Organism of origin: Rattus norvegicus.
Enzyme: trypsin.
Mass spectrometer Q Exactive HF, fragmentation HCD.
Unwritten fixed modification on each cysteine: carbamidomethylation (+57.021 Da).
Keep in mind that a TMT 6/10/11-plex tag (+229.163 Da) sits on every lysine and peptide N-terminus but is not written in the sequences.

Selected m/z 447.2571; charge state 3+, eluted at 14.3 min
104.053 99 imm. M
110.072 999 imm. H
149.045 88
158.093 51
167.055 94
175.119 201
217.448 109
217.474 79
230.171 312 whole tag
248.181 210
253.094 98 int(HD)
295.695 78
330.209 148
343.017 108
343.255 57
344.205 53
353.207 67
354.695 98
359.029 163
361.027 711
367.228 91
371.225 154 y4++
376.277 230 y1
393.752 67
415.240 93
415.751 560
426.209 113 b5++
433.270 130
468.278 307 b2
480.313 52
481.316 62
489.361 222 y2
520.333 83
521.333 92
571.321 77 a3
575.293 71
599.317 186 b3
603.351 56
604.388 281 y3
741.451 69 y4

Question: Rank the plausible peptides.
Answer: THMHDLK 98%

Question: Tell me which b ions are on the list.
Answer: b2, b3 and b5.